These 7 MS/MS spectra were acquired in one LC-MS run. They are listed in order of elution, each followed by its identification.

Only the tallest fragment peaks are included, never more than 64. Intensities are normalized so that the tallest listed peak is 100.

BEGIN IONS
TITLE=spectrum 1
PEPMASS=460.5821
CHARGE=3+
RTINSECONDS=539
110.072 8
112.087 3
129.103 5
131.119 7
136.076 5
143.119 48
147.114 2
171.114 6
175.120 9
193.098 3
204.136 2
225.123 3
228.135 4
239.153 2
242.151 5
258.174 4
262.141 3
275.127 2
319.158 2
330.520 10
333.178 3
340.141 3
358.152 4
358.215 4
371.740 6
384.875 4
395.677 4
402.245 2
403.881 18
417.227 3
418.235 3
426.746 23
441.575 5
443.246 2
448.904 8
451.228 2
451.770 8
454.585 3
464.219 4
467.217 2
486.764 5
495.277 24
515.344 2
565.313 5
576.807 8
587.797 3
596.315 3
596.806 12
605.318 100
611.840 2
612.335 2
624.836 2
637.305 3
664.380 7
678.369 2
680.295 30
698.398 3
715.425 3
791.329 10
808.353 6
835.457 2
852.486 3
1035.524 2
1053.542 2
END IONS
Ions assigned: 175.120 -> y1 +R, 515.344 -> y4 +ALR, 258.174 -> y4(2+), 715.425 -> y6 +AE, 358.215 -> y6(2+), 852.486 -> y7 +H, 426.746 -> y7(2+), 495.277 -> y8(2+) +H, 576.807 -> y9(2+) +Y, 384.875 -> y9(3+), 605.318 -> y10(2+) +G, 403.881 -> y10(3+), 441.575 -> y11(3+) +I, 171.114 -> b2 +GI, 228.135 -> b3 +G, 698.398 -> y6-17, 835.457 -> y7-17, 418.235 -> y7-17(2+), 486.764 -> y8-17(2+), 596.315 -> y10-18(2+), 596.806 -> y10-17(2+), 143.119 -> a2, 454.585 -> parent-18(3+), 275.127 -> internal HH, 358.152 -> internal GYH, 110.072 -> imm. H, 112.087 -> imm. R-17, 136.076 -> imm. Y
ID: GIGYHHAEALRR
Assignment confidence: 99%
Monoisotopic mass: 1378.7218 Da
Precursor mass error: +1.9 ppm
Explained intensity: 66%
From protein: 3-octaprenyl-4-hydroxybenzoate carboxy-lyase family protein (DVU_2320, Q729N0)
Taxon: Nitratidesulfovibrio vulgaris
Precursor neutral mass: 1378.724 Da
Looks chimeric with: LQSEMADK [z=2] - 147.114 -> y1, 242.151 -> b2, 262.141 -> y2, 333.178 -> y3, 464.219 -> y4, 680.295 -> y6, 808.353 -> y7

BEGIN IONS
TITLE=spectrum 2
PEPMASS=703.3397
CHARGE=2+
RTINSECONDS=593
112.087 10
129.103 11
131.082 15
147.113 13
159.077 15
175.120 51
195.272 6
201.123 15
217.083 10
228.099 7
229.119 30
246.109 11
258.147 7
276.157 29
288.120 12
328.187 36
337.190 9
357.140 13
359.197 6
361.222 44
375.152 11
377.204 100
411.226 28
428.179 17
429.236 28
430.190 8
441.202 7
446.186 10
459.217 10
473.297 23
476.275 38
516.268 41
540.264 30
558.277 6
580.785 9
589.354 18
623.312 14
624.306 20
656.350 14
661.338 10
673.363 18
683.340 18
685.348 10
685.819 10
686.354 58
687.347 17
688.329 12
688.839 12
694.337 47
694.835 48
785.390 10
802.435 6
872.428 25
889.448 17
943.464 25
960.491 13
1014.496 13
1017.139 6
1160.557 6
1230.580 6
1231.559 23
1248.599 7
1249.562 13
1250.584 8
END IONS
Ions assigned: 175.120 -> y1 +R, 473.297 -> y4 +AAR, 673.363 -> y6 +AE, 889.448 -> y8 +SE, 960.491 -> y9 +A, 516.268 -> y10(2+) +A, 1160.557 -> y11 +E, 580.785 -> y11(2+), 624.306 -> y12(2+) +S, 159.077 -> b2 +SA, 246.109 -> b3 +S, 375.152 -> b4 +E, 446.186 -> b5 +A, 1231.559 -> b13, 656.350 -> y6-17, 785.390 -> y7-17, 872.428 -> y8-17, 943.464 -> y9-17, 1014.496 -> y10-17, 1230.580 -> y12-17, 228.099 -> b3-18, 357.140 -> b4-18, 428.179 -> b5-18, 131.082 -> a2, 694.337 -> parent-18(2+), 694.835 -> parent-17(2+), 217.083 -> internal SE, 288.120 -> internal ASE, 112.087 -> imm. R-17
ID: SASEAASEAEAARR
Assignment confidence: 99%
Monoisotopic mass: 1404.6593 Da
Precursor mass error: +3.9 ppm
Explained intensity: 44%
From protein: Methyl-accepting chemotaxis protein (DVU_0668, Q72EB0)
Taxon: Nitratidesulfovibrio vulgaris
Precursor neutral mass: 1404.665 Da

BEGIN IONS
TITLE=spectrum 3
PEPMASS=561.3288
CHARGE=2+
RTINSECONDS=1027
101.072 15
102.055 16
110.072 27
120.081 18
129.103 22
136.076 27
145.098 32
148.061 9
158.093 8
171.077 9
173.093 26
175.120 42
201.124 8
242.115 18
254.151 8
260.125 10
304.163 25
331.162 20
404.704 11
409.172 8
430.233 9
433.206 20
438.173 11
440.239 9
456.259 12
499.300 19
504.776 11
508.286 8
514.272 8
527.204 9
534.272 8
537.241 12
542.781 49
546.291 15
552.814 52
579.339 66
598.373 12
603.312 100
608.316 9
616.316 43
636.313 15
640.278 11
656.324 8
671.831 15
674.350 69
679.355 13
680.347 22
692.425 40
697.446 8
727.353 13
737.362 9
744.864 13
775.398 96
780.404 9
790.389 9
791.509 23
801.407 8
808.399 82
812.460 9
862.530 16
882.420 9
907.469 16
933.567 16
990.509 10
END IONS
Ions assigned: 175.120 -> y1 +R, 579.339 -> y5, 692.425 -> y6 +L, 862.530 -> y8 +AV, 933.567 -> y9 +A, 260.125 -> b3 +STA, 331.162 -> b4 +A, 430.233 -> b5 +V, 158.093 -> y1-17, 171.077 -> b2-18, 242.115 -> b3-18, 552.814 -> parent-17(2+), 110.072 -> imm. H
ID: STAAVLPLGHR
Assignment confidence: 99%
Monoisotopic mass: 1120.6353 Da
Precursor mass error: +6.9 ppm
Explained intensity: 24%
From protein: Endolytic murein transglycosylase (mltG, Q726N7)
Taxon: Nitratidesulfovibrio vulgaris
Precursor neutral mass: 1120.643 Da
Looks chimeric with: ATVVHGNEVTAGLEER [z=3] - 173.093 -> b2, 304.163 -> y2, 433.206 -> y3, 546.291 -> y4, 603.312 -> y5, 674.350 -> y6, 679.355 -> b7, 775.398 -> y7, 808.399 -> b8, 907.469 -> b9

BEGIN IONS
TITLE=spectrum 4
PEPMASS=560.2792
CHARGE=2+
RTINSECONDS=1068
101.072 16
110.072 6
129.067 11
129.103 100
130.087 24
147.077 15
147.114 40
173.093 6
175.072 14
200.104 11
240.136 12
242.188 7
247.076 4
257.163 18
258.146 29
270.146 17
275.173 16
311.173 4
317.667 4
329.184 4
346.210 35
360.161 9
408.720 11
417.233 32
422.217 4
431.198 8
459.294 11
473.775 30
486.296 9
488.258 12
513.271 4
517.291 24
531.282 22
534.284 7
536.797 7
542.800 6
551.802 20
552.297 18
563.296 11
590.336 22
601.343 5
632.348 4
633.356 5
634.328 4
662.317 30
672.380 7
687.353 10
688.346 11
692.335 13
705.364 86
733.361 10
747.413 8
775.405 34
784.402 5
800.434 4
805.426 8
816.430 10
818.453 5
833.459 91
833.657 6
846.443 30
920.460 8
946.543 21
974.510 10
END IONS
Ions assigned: 173.093 -> y2 +PG, 563.296 -> y5 +ARY, 692.335 -> y6 +E, 805.426 -> y7 +L, 920.460 -> y8 +D, 129.067 -> b2 +AG, 200.104 -> b3 +A, 784.402 -> b8, 101.072 -> a2
ID: AGADLEARYPG
Assignment confidence: 90%
Monoisotopic mass: 1118.5356 Da
Precursor mass error: +7.3 ppm
Explained intensity: 8%
From protein: N5-carboxyaminoimidazole ribonucleotide mutase (purE, Q72ET1)
Taxon: Nitratidesulfovibrio vulgaris
Precursor neutral mass: 1118.544 Da
Looks chimeric with: SSIKDMIAQK [z=2] - 147.114 -> y1, 175.072 -> b2, 275.173 -> y2, 346.210 -> y3, 459.294 -> y4, 531.282 -> b5, 590.336 -> y5, 662.317 -> b6, 705.364 -> y6, 775.405 -> b7, 833.459 -> y7, 846.443 -> b8, 946.543 -> y8

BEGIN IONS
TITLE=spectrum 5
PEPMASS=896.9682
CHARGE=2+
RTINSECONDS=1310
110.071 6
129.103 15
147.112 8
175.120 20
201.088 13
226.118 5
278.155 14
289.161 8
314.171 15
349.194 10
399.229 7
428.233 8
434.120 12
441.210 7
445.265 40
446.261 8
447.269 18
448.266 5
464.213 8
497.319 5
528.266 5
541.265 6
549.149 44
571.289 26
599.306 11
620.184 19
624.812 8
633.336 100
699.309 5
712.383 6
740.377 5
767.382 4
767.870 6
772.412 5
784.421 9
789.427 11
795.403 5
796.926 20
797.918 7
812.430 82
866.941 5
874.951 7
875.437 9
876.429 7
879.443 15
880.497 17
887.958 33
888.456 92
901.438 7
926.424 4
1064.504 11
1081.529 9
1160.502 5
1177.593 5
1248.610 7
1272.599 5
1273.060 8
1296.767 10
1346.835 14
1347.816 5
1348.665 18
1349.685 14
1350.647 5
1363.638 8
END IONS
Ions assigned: 175.120 -> y1 +R, 289.161 -> y2 +N, 445.265 -> y3 +R, 789.427 -> y6 +KTD, 1081.529 -> y8 +YE, 541.265 -> y8(2+), 633.336 -> y10(2+) +AI, 740.377 -> y12(2+) +VD, 796.926 -> y13(2+) +I, 201.088 -> b2 +AE, 314.171 -> b3 +I, 528.266 -> b5 +VD, 599.306 -> b6 +A, 712.383 -> b7 +I, 875.437 -> b8 +Y, 1348.665 -> b12, 428.233 -> y3-17, 772.412 -> y6-17, 901.438 -> y7-17, 1064.504 -> y8-17, 1177.593 -> y9-17, 1248.610 -> y10-17, 624.812 -> y10-17(2+), 1363.638 -> y11-17, 887.958 -> parent-18(2+), 888.456 -> parent-17(2+)
ID: AEIVDAIYEKTDRNR
Assignment confidence: 99%
Monoisotopic mass: 1791.9115 Da
Precursor mass error: +5.8 ppm
Explained intensity: 51%
From protein: Integration host factor subunit alpha (hup-1, Q72F19)
Taxon: Nitratidesulfovibrio vulgaris
Precursor neutral mass: 1791.922 Da

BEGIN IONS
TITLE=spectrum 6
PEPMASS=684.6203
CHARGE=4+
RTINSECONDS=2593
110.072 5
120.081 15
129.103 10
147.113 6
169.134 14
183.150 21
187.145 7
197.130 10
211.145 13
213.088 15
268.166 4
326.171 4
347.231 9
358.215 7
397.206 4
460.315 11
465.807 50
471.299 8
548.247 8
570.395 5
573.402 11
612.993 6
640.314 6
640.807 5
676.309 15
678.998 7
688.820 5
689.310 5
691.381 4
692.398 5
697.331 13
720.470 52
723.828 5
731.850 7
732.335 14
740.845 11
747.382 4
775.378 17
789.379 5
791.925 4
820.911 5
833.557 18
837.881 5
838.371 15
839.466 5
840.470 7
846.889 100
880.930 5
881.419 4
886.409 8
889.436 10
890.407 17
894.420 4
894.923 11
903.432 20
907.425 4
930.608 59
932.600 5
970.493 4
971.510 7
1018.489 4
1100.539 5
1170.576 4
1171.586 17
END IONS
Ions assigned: 147.113 -> y1 +K, 347.231 -> y3 +SL, 460.315 -> y4 +I, 573.402 -> y5 +L, 720.470 -> y6 +F, 833.557 -> y7 +I, 930.608 -> y8 +P, 465.807 -> y8(2+), 548.247 -> b4, 676.309 -> b5 +Q, 775.378 -> b6 +V, 890.407 -> b7 +D, 640.314 -> b10(2+) +KFN, 697.331 -> b11(2+) +N, 740.845 -> b12(2+) +S, 789.379 -> b13(2+) +P, 846.889 -> b14(2+) +D, 903.432 -> b15(2+) +I, 129.103 -> y1-18, 688.820 -> b11-17(2+), 731.850 -> b12-18(2+), 732.335 -> b12-17(2+), 837.881 -> b14-18(2+), 838.371 -> b14-17(2+), 894.420 -> b15-18(2+), 894.923 -> b15-17(2+), 747.382 -> a6, 183.150 -> internal IP-28, 211.145 -> internal IP, 213.088 -> internal PD, 326.171 -> internal PDI, 358.215 -> internal PIF, 471.299 -> internal IPIF, 120.081 -> imm. F
ID: DRFEQVDKFNNSPDIPIFLISLK
Assignment confidence: 99%
Monoisotopic mass: 2734.4330 Da
Precursor mass error: +7.0 ppm
Explained intensity: 76%
From protein: Snf2 family protein (DVU_2085, Q72AB2)
Taxon: Nitratidesulfovibrio vulgaris
Precursor neutral mass: 2734.452 Da

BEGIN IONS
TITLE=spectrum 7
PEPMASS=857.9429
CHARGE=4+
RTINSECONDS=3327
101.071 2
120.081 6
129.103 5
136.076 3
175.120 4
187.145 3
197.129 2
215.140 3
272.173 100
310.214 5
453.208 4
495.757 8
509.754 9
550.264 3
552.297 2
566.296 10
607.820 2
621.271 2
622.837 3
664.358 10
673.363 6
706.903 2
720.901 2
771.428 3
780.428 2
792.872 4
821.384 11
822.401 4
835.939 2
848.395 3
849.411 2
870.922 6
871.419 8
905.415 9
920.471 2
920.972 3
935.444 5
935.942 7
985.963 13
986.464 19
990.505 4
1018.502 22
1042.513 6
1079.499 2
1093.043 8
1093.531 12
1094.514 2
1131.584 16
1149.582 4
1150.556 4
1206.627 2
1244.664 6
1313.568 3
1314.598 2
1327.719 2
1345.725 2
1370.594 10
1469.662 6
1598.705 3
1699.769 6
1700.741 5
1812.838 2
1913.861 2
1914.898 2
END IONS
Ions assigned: 175.120 -> y1 +R, 272.173 -> y2 +P, 550.264 -> y4 +YD, 792.872 -> y13(2+), 821.384 -> y14(2+) +G, 870.922 -> y15(2+) +V, 935.444 -> y16(2+) +E, 985.963 -> y17(2+) +T, 1042.513 -> y18(2+) +L, 1149.582 -> y20(2+) +LT, 848.395 -> b7, 905.415 -> b8 +G, 453.208 -> b8(2+), 1018.502 -> b9 +I, 509.754 -> b9(2+), 1131.584 -> b10 +L, 566.296 -> b10(2+), 1244.664 -> b11 +L, 622.837 -> b11(2+), 1345.725 -> b12 +T, 673.363 -> b12(2+), 780.428 -> b14(2+) +LT, 1327.719 -> b12-18, 664.358 -> b12-18(2+), 720.901 -> b13-18(2+), 771.428 -> b14-18(2+), 835.939 -> b15-18(2+), 990.505 -> a9, 187.145 -> internal LT-28, 197.129 -> internal LT-18, 215.140 -> internal LT, 101.071 -> imm. Q, 120.081 -> imm. F, 136.076 -> imm. Y, 871.419 -> y15(2+)+i, 935.942 -> y16(2+)+i, 986.464 -> y17(2+)+i
ID: FQDRTAEGILLTLTEVGYATLEDRADYDPR
Assignment confidence: 90%
Monoisotopic mass: 3427.6896 Da
Precursor mass error: +15.4 ppm
Explained intensity: 75%
From protein: Alcohol dehydrogenase, iron-containing (DVU_2201, Q729Z6)
Taxon: Nitratidesulfovibrio vulgaris
Precursor neutral mass: 3427.742 Da

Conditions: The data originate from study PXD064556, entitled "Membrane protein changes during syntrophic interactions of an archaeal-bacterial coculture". Organisms in this study: Nitratidesulfovibrio vulgaris str. Hildenborough and Methanococcus maripaludis S2. Stationary-phase cells pelleted, washed, sonicated in Tris; 100 µg protein reduced, alkylated and trypsin-digested by protein aggregation capture; peptides analysed by EASY nanoLC1000 with Orbitrap Exploris 480 MS/MS, label-free. Recorded for this sample: material: whole cells; medium: CCMA medium, anaerobic, 37 °C; time: stationary phase. The digestion used trypsin. Measured on Orbitrap Exploris 480 (HCD).